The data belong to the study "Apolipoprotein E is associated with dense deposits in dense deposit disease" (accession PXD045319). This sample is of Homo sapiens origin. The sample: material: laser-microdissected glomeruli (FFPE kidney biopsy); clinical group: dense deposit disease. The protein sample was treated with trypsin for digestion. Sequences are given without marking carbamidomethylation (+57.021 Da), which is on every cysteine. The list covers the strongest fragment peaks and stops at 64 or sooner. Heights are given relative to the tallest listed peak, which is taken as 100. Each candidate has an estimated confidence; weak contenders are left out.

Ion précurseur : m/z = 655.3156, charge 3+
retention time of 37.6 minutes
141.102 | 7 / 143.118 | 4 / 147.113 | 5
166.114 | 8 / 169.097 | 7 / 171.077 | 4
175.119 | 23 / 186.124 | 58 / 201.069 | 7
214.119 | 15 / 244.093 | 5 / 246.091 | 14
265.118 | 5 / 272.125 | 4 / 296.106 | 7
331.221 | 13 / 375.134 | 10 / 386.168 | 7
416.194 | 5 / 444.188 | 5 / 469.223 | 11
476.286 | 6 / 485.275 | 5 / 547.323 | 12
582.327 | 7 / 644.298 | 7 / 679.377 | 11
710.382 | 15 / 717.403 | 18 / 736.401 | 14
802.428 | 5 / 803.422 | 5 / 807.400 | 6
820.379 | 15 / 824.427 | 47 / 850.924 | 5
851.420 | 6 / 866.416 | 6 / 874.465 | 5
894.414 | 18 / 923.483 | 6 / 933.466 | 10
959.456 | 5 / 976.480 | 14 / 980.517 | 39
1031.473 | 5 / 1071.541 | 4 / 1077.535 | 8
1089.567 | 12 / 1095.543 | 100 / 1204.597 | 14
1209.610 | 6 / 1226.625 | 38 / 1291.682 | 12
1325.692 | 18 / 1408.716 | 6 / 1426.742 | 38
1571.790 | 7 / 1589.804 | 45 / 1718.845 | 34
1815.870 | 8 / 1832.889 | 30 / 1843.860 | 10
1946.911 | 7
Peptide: MNEYTVHLGSDTLGDRR, firm, 99%
Chemical formula: C81H130N26O29S
Theoretical neutral mass: 1962.9218 Da
Share of listed intensity explained: 38%
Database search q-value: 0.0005
Source protein: Kallikrein-7 (KLK7, P49862)
Residues: 73-89
Neutral mass: 1962.925 Da
Order not shown by the fragments: G9-D11, T12-D15
Interpreted peaks: 175.12 is y1 | 331.22 is y2 | 166.11 is y2^2 | 717.40 is y6 | 976.48 is y9 | 1089.57 is y10 | 1226.63 is y11 | 1325.69 is y12 | 1426.74 is y13 | 1589.80 is y14 | 1718.85 is y15 | 1832.89 is y16 | 246.09 is b2 | 375.13 is b3 | 959.46 is y9-NH3 | 1571.79 is y14-H2O | 850.92 is y15-H2O^2 | 851.42 is y15-NH3^2 | 1815.87 is y16-NH3
Another precursor seems to contribute: NVDGVNYASITR (2+), giving 214.12 is b2 | 386.17 is b4 | 476.29 is y4 | 547.32 is y5 | 710.38 is y6 | 824.43 is y7 | 980.52 is y9 | 1095.54 is y10